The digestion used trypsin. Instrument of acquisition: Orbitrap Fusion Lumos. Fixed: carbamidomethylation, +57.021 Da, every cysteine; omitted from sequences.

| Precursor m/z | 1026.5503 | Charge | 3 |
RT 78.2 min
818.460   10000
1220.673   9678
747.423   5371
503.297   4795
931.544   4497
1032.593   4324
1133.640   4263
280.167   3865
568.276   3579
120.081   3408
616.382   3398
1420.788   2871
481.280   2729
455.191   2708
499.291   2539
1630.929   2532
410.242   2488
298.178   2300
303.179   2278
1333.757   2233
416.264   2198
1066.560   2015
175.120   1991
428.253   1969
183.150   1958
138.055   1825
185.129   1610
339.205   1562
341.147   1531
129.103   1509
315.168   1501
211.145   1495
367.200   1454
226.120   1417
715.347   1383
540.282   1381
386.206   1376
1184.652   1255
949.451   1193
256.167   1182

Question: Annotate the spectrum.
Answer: 120.081 -> immonium F, 175.120 -> y1, 183.150 -> int. PL-CO, 185.129 -> b2, 211.145 -> int. PL, 256.167 -> b3, 280.167 -> int. SPL-H2O, 298.178 -> int. SPL, 303.179 -> y3, 315.168 -> int. ATAA, 339.205 -> b4-H2O, 341.147 -> int. PDQ, 410.242 -> b5-H2O, 416.264 -> y4, 428.253 -> b5, 455.191 -> int. PDQN, 481.280 -> b6-H2O, 499.291 -> b6, 503.297 -> y5, 568.276 -> int. PDQNI, 616.382 -> y6, 715.347 -> int. PDQNIF, 747.423 -> y7, 818.460 -> y8, 931.544 -> y9, 1032.593 -> y10, 1066.560 -> b11, 1133.640 -> y11, 1220.673 -> y12, 1333.757 -> y13, 1420.788 -> y14, 1630.929 -> y16

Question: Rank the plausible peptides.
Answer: ALATAAPDQNIFFSPLSISTTLAMLSLGAR
Posterior probability: 99%

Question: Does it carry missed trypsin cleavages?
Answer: No missed cleavages.

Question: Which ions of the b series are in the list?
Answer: b2, b3, b5, b6 and b11.

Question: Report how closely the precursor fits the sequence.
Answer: m/z (calc) = 1026.5495; error = +0.8 ppm.